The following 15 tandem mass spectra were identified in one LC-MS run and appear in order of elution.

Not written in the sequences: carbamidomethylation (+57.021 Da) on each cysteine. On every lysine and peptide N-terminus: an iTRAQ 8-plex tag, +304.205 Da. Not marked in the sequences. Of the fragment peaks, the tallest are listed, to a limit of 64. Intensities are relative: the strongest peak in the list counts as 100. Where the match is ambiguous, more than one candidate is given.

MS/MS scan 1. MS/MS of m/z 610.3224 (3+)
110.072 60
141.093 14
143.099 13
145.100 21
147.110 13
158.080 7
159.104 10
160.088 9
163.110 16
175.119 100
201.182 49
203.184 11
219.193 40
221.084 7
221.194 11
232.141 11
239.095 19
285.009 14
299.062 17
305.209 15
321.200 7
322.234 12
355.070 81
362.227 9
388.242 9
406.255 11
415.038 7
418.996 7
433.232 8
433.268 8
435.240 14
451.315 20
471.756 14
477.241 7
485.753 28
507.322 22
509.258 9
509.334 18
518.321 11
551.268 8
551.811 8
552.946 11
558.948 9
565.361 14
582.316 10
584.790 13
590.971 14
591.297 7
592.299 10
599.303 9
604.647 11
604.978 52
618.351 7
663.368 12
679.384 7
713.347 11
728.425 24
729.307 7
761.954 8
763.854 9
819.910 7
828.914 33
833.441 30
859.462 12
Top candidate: QANSQHMYNK - 99%
Precursor mass error: -3.1 ppm
Assignments: {"110.07": "imm(H)", "305.21": "intact tag", "433.27": "b1", "451.32": "y1", "477.24": "b6-NH3++", "485.75": "b6++", "551.27": "b7++", "565.36": "y2", "604.65": "parent-NH3+++", "618.35": "b3", "728.43": "y3", "833.44": "b5", "859.46": "y4"}

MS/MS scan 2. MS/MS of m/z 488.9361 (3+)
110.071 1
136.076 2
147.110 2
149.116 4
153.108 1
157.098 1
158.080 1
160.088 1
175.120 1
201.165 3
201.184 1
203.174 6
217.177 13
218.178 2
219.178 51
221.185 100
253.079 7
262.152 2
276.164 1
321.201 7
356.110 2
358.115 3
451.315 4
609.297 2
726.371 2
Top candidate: GSCLEYK - 90%
Precursor mass error: -2.7 ppm
From protein: Integrin (C7M84_012147, A0A423SZR6)
Assignments: {"136.08": "imm(Y)", "451.32": "y1", "609.30": "b3"}

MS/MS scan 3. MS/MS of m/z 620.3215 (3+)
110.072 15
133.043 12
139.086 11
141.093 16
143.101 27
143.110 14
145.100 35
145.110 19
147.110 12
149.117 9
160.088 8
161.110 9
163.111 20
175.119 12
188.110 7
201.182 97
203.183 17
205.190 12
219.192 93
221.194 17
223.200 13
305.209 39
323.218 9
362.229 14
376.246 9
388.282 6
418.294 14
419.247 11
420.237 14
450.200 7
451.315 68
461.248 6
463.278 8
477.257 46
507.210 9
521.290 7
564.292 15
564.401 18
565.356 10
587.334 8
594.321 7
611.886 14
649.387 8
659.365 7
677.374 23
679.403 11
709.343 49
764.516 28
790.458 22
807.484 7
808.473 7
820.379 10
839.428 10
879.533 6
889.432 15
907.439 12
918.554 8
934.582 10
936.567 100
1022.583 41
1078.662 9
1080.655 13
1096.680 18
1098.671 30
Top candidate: GTMDPTLCNNK - 99%
Precursor mass error: -6.0 ppm
From protein: Uncharacterized protein (C7M84_022409, A0A3R7QN51)
Assignments: {"133.04": "imm(C(cam))", "305.21": "intact tag", "362.23": "b1", "451.32": "y1", "463.28": "b2", "565.36": "y2", "594.32": "b3", "679.40": "y3", "709.34": "b4", "839.43": "y4", "889.43": "b6-H2O", "907.44": "b6"}

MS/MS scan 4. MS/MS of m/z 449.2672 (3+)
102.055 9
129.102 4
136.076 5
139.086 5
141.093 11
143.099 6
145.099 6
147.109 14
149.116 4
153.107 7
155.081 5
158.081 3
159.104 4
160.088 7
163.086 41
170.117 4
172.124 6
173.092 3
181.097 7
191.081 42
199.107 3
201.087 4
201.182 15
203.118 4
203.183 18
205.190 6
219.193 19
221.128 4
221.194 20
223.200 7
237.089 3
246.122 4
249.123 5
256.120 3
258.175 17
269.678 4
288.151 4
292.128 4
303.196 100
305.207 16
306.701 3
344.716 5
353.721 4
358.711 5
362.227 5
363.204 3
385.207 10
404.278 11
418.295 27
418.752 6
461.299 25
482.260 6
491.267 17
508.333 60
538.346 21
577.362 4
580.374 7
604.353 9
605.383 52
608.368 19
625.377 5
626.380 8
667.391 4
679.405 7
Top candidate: VGFAESK - 90%
Precursor mass error: -4.8 ppm
Assignments: {"102.06": "imm(E)", "269.68": "y2++", "404.28": "b1", "461.30": "b2", "538.35": "y2", "580.37": "a3", "608.37": "b3", "667.39": "y3", "679.41": "b4"}

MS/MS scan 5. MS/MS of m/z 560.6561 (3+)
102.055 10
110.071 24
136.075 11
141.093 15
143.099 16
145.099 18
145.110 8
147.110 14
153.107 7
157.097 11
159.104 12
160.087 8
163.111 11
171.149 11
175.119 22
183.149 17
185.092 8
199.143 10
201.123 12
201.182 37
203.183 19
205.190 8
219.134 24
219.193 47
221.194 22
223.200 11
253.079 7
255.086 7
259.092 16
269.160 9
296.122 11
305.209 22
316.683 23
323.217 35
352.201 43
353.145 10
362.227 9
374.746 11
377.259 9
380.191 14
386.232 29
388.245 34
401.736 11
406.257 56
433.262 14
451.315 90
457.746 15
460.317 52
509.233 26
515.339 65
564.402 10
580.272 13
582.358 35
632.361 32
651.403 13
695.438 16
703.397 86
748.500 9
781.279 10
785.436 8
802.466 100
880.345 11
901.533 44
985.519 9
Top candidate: TPPGQEALMK - 99%
Precursor mass error: -4.3 ppm
From protein: Glycosyltransferase 2-like domain-containing protein (C7M84_007048, A0A423TDB7)
Assignments: {"102.06": "imm(E)", "305.21": "intact tag", "406.26": "b1", "451.32": "y1", "582.36": "y2", "695.44": "y3", "785.44": "b5", "985.52": "b7"}

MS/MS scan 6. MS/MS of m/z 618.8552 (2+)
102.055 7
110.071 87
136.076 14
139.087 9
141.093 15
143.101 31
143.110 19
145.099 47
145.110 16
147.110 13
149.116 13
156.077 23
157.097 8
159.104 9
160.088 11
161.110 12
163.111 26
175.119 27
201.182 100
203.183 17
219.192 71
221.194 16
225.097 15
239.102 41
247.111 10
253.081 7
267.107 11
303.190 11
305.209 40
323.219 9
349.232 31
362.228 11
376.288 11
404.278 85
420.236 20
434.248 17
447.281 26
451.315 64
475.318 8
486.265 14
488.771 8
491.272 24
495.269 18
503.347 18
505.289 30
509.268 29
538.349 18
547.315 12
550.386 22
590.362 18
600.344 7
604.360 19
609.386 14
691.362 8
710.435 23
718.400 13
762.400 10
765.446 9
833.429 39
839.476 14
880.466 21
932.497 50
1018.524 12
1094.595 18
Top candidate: VAAMSVAQR - 90%
Precursor mass error: -0.4 ppm
From protein: RNA helicase (C7M84_010428, A0A423T422)
Assignments: {"175.12": "y1", "376.29": "a1", "404.28": "b1", "475.32": "b2", "691.36": "y6", "762.40": "y7", "833.43": "y8"}

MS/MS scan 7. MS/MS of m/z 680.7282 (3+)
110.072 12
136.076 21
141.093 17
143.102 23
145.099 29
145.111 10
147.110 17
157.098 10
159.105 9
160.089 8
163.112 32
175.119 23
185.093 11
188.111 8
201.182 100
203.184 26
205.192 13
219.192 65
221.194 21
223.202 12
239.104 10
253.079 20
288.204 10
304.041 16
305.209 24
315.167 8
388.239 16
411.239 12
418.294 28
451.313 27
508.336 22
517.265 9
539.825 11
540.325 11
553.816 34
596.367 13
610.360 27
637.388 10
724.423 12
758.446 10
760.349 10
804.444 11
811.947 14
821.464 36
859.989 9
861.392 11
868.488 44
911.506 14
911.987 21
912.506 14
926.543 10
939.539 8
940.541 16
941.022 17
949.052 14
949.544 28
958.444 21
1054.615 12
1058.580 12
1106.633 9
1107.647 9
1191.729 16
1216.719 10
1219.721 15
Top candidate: LSNRPAYLPSEGK - 99%
Precursor mass error: +0.1 ppm
From protein: Putative alpha-actinin, sarcomeric isoform X2 (C7M84_004825, A0A423TJG5)
Assignments: {"136.08": "imm(Y)", "388.24": "b4++", "411.24": "y5++", "418.29": "b1", "451.31": "y1", "508.34": "y2", "553.82": "b7++", "610.36": "b8++", "637.39": "y3", "724.42": "y4", "758.45": "b4-NH3", "804.44": "y5-NH3", "811.95": "y12++", "821.46": "y5", "926.54": "b6-NH3", "1106.63": "b7", "1219.72": "b8"}

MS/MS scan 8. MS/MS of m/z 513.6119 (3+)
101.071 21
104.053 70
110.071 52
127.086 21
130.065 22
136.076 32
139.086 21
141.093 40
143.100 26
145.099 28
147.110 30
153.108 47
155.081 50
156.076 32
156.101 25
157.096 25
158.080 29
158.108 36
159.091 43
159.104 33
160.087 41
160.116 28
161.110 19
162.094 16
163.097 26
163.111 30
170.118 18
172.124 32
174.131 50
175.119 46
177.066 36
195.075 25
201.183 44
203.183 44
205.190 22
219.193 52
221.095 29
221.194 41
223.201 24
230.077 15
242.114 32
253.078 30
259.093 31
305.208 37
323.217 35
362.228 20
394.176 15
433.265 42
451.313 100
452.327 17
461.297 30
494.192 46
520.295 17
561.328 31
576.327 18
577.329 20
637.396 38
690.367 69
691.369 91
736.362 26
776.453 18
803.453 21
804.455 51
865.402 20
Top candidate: QQLESETLMR - 90%
Precursor mass error: +4.0 ppm
From protein: Lamin Dm0 (C7M84_010973, A0A3R7Q7T6)
Assignments: {"101.07": "imm(Q)", "104.05": "imm(M)", "175.12": "y1", "433.27": "b1", "520.30": "y4", "561.33": "b2", "736.36": "y6", "803.45": "b4", "865.40": "y7"}

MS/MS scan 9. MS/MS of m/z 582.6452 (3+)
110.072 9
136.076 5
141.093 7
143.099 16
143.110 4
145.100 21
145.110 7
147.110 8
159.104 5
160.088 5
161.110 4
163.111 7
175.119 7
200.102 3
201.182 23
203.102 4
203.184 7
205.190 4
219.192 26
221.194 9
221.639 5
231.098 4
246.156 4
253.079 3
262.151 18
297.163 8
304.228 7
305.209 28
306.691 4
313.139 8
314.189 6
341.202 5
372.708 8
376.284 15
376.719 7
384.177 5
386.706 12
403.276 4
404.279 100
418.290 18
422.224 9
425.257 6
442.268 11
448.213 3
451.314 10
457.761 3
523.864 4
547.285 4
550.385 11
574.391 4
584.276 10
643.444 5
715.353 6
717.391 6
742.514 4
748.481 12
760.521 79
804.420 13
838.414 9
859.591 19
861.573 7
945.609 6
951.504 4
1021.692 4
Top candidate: HIGCAVSGLVADSR - 90%
Precursor mass error: -3.4 ppm
From protein: Proteasome subunit alpha type (C7M84_009489, A0A3R7PNG1)
Assignments: {"110.07": "imm(H)", "175.12": "y1", "221.64": "b1++", "262.15": "y2", "305.21": "intact tag", "306.69": "b3++", "386.71": "b4++", "422.22": "b5++", "442.27": "b1", "448.21": "y4", "547.29": "y5", "717.39": "y7", "804.42": "y8"}

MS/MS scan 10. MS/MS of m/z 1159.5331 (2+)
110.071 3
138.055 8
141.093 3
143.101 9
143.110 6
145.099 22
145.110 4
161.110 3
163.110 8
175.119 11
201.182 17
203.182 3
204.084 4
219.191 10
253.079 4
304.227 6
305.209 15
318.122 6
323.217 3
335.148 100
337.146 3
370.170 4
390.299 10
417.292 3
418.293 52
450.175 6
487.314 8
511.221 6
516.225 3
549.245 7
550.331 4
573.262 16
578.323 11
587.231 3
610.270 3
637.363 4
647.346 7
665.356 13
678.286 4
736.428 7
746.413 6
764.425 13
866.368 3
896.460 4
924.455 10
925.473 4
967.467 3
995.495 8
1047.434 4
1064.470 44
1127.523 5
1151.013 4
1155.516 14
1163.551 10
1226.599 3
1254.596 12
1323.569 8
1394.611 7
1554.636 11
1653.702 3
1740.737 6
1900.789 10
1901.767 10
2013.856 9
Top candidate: ICSVCACVPTSTEVDCR - 99%
Precursor mass error: +1.7 ppm
From protein: LRRCT domain-containing protein (C7M84_008875, A0A423T8D0)
Assignments: {"175.12": "y1", "318.12": "y2-NH3", "335.15": "y2", "390.30": "a1", "418.29": "b1", "450.18": "y3", "549.25": "y4", "550.33": "a2", "573.26": "y10-H2O++", "578.32": "b2", "637.36": "a3", "647.35": "b3-H2O", "665.36": "b3", "678.29": "y5", "736.43": "a4", "746.41": "b4-H2O", "764.43": "b4", "866.37": "y7", "896.46": "a5", "924.46": "b5", "995.50": "b6", "1047.43": "y9-NH3", "1064.47": "y9", "1151.01": "parent-NH3++", "1155.52": "b7", "1163.55": "y10", "1226.60": "a8", "1254.60": "b8", "1323.57": "y11", "1394.61": "y12", "1554.64": "y13", "1653.70": "y14", "1740.74": "y15", "1900.79": "y16"}

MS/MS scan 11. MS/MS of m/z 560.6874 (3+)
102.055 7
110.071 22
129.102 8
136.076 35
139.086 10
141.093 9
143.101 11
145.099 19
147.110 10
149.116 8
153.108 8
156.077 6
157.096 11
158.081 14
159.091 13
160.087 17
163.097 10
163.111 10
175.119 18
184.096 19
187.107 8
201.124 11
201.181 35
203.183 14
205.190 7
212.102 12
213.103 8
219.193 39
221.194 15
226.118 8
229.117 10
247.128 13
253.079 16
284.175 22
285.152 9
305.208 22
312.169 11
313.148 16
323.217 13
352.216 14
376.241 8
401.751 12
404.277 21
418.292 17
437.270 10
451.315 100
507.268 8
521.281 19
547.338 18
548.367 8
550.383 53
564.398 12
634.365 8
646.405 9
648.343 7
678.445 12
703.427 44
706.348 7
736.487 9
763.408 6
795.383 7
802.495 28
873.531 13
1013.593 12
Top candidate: LEVGVAASVVK - 99%
Precursor mass error: -2.3 ppm
From protein: Trifunctional purine biosynthetic protein adenosine-3 (C7M84_021572, A0A423U8N9)
Assignments: {"102.06": "imm(E)", "418.29": "b1", "451.32": "y1", "547.34": "b2", "550.38": "y2", "646.41": "b3", "703.43": "b4", "736.49": "y4", "802.50": "b5", "873.53": "b6", "1013.59": "b8-H2O"}

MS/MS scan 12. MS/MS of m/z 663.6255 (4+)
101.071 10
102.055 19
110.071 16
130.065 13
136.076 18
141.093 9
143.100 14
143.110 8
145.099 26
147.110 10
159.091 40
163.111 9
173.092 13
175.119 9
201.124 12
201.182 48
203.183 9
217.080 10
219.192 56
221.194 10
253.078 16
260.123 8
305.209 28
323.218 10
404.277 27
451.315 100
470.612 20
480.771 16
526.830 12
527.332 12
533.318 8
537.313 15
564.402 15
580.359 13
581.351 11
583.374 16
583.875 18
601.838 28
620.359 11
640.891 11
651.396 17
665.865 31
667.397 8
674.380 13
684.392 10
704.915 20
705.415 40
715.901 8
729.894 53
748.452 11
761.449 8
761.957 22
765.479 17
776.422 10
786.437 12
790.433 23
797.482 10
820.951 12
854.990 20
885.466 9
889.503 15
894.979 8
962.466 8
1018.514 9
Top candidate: EREIQIEQQISEVSNLK - 99%
Precursor mass error: -0.8 ppm
From protein: Putative ribosome-binding protein 1-like isoform X11 (C7M84_012482, A0A423UA04)
Assignments: {"101.07": "imm(Q)", "102.06": "imm(E)", "451.32": "y1", "480.77": "b5++", "537.31": "b6++", "564.40": "y2", "601.84": "b7++", "665.87": "b8++", "729.89": "b9++", "748.45": "y4-NH3", "765.48": "y4", "786.44": "b10++", "820.95": "b11-H2O++", "885.47": "b12-H2O++"}

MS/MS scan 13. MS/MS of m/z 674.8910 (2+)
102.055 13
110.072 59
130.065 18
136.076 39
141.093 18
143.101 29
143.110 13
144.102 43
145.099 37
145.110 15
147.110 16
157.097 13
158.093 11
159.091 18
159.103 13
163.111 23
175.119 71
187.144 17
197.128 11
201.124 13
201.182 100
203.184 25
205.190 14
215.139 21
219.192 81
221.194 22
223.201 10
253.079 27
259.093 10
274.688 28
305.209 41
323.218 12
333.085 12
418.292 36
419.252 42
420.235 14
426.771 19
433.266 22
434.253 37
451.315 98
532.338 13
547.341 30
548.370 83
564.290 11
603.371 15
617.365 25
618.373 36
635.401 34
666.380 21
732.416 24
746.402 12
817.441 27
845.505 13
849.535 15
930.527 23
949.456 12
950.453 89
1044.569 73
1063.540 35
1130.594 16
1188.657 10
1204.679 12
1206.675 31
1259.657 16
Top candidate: NLAEILSER - 99%
Precursor mass error: +0.7 ppm
Assignments: {"102.06": "imm(E)", "158.09": "y1-NH3", "175.12": "y1", "419.25": "b1", "532.34": "b2", "603.37": "b3", "617.37": "y5", "666.38": "parent-NH3++", "732.42": "b4", "746.40": "y6", "817.44": "y7", "845.51": "b5", "930.53": "y8"}
Further peaks fit a co-eluting peptide: ELAGCDLLTISPK/3 at m/z 675.72, with y1 451.32, b2 547.34, y2 548.37, b3 618.37, y3 635.40, y5 849.54, b6 950.45, b7 1063.54

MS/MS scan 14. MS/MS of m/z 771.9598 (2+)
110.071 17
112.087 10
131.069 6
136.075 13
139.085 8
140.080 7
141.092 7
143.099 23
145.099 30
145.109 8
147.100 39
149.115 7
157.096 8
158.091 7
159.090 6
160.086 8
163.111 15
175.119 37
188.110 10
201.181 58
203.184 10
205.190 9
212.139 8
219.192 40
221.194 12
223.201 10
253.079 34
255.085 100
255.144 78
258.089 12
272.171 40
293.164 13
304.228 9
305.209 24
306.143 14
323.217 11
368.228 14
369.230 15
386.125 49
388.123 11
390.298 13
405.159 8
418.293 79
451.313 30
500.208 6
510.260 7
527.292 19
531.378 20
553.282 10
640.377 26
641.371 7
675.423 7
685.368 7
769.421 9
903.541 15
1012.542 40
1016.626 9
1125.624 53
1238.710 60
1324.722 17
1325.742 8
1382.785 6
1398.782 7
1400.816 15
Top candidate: LLGSVELPASPR - 99%
Precursor mass error: -2.2 ppm
From protein: Uncharacterized protein (C7M84_018444, A0A3R7SJJ3)
Assignments: {"112.09": "imm(R-NH3)", "158.09": "y1-NH3", "175.12": "y1", "255.14": "y2-NH3", "272.17": "y2", "390.30": "a1", "418.29": "b1", "510.26": "y5-NH3", "527.29": "y5", "531.38": "b2", "640.38": "y6", "769.42": "y7", "903.54": "b6", "1012.54": "y10", "1016.63": "b7", "1125.62": "y11"}

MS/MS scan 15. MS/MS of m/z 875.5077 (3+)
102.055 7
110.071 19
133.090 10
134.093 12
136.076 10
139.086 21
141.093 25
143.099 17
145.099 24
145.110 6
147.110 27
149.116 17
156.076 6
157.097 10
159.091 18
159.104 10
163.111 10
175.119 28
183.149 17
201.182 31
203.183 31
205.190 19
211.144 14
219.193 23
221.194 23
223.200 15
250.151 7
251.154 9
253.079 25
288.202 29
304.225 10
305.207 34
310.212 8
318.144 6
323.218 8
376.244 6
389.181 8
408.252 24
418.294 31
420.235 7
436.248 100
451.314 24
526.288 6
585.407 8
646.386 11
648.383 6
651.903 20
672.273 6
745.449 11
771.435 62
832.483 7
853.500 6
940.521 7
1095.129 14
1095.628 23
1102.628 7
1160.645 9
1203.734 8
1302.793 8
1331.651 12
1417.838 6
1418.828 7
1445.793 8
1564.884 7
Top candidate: MPIVSEVFDVKPGVTEIR - 99%
Precursor mass error: +5.5 ppm
From protein: Peptidase M60 domain-containing protein (C7M84_018888, A0A3R7LUD5)
Assignments: {"102.06": "imm(E)", "175.12": "y1", "288.20": "y2", "310.21": "PIV internal", "408.25": "a1", "436.25": "b1", "526.29": "PIVSE internal", "646.39": "b3", "651.90": "y9++", "745.45": "b4", "771.44": "y7", "832.48": "b5", "940.52": "y14++", "1095.13": "y17++", "1095.63": "b15-H2O++", "1160.65": "b16-NH3++", "1203.73": "y8", "1302.79": "y9", "1417.84": "y10", "1564.88": "y11"}

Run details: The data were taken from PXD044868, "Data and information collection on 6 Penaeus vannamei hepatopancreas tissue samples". This sample is of Penaeus vannamei origin. Sample details: material: hepatopancreas; treatment: white spot syndrome virus infection; time: 12 h post infection. The proteins underwent trypsin digestion. Measurements were performed with Q Exactive HF as the instrument.